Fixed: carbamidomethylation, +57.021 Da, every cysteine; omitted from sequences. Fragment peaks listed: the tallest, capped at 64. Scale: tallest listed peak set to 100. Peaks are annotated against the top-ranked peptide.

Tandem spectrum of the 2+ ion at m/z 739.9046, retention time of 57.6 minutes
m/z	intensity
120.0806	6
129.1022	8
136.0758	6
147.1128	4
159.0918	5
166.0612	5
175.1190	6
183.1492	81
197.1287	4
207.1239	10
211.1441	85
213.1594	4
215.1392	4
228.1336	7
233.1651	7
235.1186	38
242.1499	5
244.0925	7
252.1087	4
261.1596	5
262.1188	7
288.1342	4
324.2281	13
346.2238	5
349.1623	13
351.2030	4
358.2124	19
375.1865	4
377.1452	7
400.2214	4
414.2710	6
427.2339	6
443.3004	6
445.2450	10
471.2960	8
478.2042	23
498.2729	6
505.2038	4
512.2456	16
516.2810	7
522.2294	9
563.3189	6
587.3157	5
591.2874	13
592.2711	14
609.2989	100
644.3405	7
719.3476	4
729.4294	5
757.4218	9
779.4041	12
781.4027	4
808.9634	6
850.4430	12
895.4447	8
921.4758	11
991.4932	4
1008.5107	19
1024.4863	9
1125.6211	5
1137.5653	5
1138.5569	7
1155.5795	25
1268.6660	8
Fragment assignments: [(609.2989, "y5"), (211.1441, "b2"), (183.1492, "a2"), (235.1186, "internal PH"), (1155.5795, "y11"), (478.2042, "internal PHNE"), (358.2124, "internal PIF"), (1008.5107, "y10"), (512.2456, "y4"), (592.2711, "y5-NH3"), (591.2874, "y5-H2O"), (349.1623, "internal PHN"), (324.2281, "b3"), (850.4430, "y8"), (779.4041, "y7"), (921.4758, "y9"), (207.1239, "internal PH-CO"), (445.2450, "internal PIFS"), (757.4218, "b8"), (1268.6660, "y12"), (471.2960, "b4"), (1138.5569, "y11-NH3"), (233.1651, "internal IF-CO"), (244.0925, "internal NE"), (516.2810, "internal PIFSA"), (120.0806, "imm(F)"), (443.3004, "a4"), (261.1596, "internal IF"), (729.4294, "a8"), (242.1499, "internal AGL"), (587.3157, "internal PIFSAA"), (1137.5653, "y11-H2O"), (375.1865, "y3"), (252.1087, "internal HN"), (991.4932, "y10-NH3")]
Call: IPIFSAAGLPHNEI
Estimated probability: 99%
Other possibilities: nothing close
Modifications: none
Chemical formula: C69H107N17O19
Theoretical neutral mass: 1477.7929 Da
Precursor mass error: +1.2 ppm
Cleavages seen: 10 of 13
Order not fixed by the main ion series: I1-P2, N12-I14

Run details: Species of origin: Homo sapiens. Sample conditions: clinical group: histologically normal; time: adult; material: monocytes; extract: basic reversed-phase peptide fractionation; method: basic reversed-phase fractionation, LTQ Orbitrap Elite; fraction: 05. Tandem mass spectra were obtained by HCD.